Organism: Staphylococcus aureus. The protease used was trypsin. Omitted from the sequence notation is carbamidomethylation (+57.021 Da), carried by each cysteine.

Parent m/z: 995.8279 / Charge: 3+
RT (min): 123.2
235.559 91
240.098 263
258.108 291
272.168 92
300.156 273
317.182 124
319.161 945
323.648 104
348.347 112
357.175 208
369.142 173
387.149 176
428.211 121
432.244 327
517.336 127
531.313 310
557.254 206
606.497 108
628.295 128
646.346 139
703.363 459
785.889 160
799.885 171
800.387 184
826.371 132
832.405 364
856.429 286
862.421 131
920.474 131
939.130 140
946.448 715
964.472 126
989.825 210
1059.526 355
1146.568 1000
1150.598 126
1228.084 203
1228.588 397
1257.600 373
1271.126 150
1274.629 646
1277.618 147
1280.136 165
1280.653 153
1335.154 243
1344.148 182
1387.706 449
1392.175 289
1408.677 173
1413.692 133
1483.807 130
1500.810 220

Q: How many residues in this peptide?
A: A total of 27 residues.

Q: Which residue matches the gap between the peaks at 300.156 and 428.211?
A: Spacing 128.055 -> glutamine (Q), residue mass 128.059.

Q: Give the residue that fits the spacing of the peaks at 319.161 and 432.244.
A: Taking the difference yields 113.083, in agreement with leucine or isoleucine (L/I), residue mass 113.084.

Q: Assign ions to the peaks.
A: 319.161 y3 +DGK, 432.244 y4 +I, 531.313 y5 +V, 646.346 y6 +D, 703.363 y7 +G, 832.405 y8 +E, 946.448 y9 +N, 1059.526 y10 +L, 1146.568 y11 +S, 1274.629 y12 +Q, 1387.706 y13 +L, 1500.810 y14 +L, 1150.598 y21^2+, 939.130 y25^3+, 300.156 b3 +AVE, 428.211 b4 +Q, 557.254 b5 +E, 799.885 b14^2+, 856.429 b15^2+ +L, 920.474 b16^2+ +Q, 1228.084 b22^2+, 1277.618 b23^2+ +V, 1257.600 y12-17, 1271.126 y23-17^2+, 1335.154 y24-17^2+, 989.825 precursor-18^3+, 240.098 int. EQ-18, 258.108 int. EQ, 357.175 int. VEQ, 369.142 int. EQE-18, 387.149 int. EQE, 800.387 b14^2+ isotope, 1228.588 b22^2+ isotope

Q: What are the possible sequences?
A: AVEQEENDAKKDQLLQSLNEGDVIDGK
Match confidence: confident